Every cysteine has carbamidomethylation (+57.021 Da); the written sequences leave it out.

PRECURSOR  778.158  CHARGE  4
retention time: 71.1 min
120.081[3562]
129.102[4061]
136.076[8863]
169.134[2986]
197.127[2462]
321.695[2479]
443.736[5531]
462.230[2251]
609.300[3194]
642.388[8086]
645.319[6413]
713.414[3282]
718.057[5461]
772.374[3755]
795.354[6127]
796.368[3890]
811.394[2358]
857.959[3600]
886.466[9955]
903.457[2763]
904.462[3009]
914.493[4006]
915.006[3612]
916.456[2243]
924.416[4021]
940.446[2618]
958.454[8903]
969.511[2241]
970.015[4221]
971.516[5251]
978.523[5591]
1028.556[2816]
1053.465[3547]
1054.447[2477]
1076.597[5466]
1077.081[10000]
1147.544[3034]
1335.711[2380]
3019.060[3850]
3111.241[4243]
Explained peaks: y6 at 642.388, y6++ at 321.695, y7 at 713.414, y9 at 971.516, y13 at 1335.711, y16++ at 857.959, y17++ at 914.493, y18++ at 978.523, y20++ at 1076.597, y20+++ at 718.057, b7 at 645.319, b10 at 958.454, b18++ at 916.456, y1-H2O at 129.102, y18-H2O++ at 969.511, y18-NH3++ at 970.015, b9-H2O at 811.394, b10-H2O at 940.446, int(PV-CO) at 169.134, int(PV) at 197.127
Candidates, best first:
  SSSKPSAPSEPVQLLEHGPPLEEAPAVLDK (90%)
Chemical formula: C137H221N35O47
Calculated monoisotopic mass: 3108.5979 Da
Explained intensity: 48%
Taxon: Mus musculus
Precursor neutral mass: 3108.603 Da

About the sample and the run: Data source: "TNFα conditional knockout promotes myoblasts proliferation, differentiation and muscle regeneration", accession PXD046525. Organism(s): Mus musculus. Sample conditions: material: primary myoblasts; genotype: floxed control (Tnf flox); time: 2 days differentiation; extract: nuclear protein fraction. Proteins were cut into peptides with trypsin. Setup: Orbitrap Exploris 480, HCD.